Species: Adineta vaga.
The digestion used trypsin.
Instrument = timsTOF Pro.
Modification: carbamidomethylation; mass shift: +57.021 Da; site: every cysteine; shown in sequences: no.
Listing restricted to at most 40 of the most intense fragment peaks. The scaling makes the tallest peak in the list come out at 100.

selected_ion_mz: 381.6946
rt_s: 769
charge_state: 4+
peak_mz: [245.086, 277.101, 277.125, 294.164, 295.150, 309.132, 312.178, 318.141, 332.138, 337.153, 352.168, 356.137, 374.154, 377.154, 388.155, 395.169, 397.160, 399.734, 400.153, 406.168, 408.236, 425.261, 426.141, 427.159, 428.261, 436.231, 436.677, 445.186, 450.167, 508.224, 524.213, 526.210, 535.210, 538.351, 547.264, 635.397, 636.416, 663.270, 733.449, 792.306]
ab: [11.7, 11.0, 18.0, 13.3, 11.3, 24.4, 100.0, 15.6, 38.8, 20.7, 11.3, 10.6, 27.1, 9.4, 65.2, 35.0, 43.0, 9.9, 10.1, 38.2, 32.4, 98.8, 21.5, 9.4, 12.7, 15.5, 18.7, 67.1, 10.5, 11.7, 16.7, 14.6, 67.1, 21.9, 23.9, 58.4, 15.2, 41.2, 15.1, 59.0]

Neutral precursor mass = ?
Take the m/z, subtract 1.00728, multiply what remains by 4, and you get 1522.749 Da.

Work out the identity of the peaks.
312.178 (y2 +HR), 425.261 (y3 +I), 538.351 (y4 +I), 635.397 (y5 +P), 406.168 (b3 +HMH), 535.210 (b4 +E), 663.270 (b5 +Q), 332.138 (b5++), 792.306 (b6 +E), 445.186 (b7++ +P), 295.150 (y2-NH3), 408.236 (y3-NH3), 388.155 (b3-H2O), 436.677 (b7-NH3++), 395.169 (internal-HEQ), 524.213 (internal-HEQE), 526.210 (internal-MHEQ)

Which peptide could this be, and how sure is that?
HMHEQEPPIIHR
Probability correct: 0.99
Could also be: none found

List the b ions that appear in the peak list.
b3, b4, b5, b6 and b7.

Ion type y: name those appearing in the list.
y2, y3, y4 and y5.